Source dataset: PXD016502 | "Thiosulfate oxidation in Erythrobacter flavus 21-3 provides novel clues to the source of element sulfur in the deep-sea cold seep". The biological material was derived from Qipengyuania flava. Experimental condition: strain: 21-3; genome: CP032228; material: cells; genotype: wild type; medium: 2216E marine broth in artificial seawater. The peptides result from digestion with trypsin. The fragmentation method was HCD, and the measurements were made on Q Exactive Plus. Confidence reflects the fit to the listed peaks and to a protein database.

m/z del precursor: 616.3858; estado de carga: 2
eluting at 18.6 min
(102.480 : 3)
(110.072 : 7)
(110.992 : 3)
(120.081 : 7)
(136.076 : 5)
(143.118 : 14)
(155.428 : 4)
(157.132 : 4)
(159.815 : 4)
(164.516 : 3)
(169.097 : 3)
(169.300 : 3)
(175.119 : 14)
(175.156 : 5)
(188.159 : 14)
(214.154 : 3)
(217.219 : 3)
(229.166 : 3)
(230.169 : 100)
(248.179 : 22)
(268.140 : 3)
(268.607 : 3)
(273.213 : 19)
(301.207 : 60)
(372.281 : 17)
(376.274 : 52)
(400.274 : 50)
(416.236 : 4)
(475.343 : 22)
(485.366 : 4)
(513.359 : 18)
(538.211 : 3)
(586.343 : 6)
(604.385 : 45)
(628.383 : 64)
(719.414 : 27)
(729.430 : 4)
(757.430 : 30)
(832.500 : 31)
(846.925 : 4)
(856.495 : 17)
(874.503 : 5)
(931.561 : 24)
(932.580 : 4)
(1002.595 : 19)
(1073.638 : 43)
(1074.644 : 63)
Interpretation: (tmt)-AVLDEVK(tmt)
Conf.: almost certain
PTMs: a TMT 6/10/11-plex tag on the N-terminus and a TMT 6/10/11-plex tag on K7 | Molecular formula: C50[13C]8H100N10[15N]2O16 | Monoisotopic mass: 1230.7589 Da | Matched intensity: 67% | Bond coverage: 6 of 6 | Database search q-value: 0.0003 | Protein's organism: Qipengyuania flava | Observed mass: 1230.757 Da | Order not fixed by the main ion series: none
Annotated peaks:
(102.480 : 3) ?
(110.072 : 7) ?
(110.992 : 3) ?
(120.081 : 7) ?
(136.076 : 5) ?
(143.118 : 14) ?
(155.428 : 4) ?
(157.132 : 4) ?
(159.815 : 4) ?
(164.516 : 3) ?
(169.097 : 3) ?
(169.300 : 3) ?
(175.119 : 14) ?
(175.156 : 5) ?
(188.159 : 14) ?
(214.154 : 3) ?
(217.219 : 3) ?
(229.166 : 3) ?
(230.169 : 100) whole tag
(248.179 : 22) ?
(268.140 : 3) ?
(268.607 : 3) ?
(273.213 : 19) a1
(301.207 : 60) b1
(372.281 : 17) a2
(376.274 : 52) y1
(400.274 : 50) b2
(416.236 : 4) ?
(475.343 : 22) y2
(485.366 : 4) a3
(513.359 : 18) b3
(538.211 : 3) ?
(586.343 : 6) ?
(604.385 : 45) y3
(628.383 : 64) b4
(719.414 : 27) y4
(729.430 : 4) a5
(757.430 : 30) b5
(832.500 : 31) y5
(846.925 : 4) ?
(856.495 : 17) b6
(874.503 : 5) ?
(931.561 : 24) y6
(932.580 : 4) ?
(1002.595 : 19) ?
(1073.638 : 43) ?
(1074.644 : 63) ?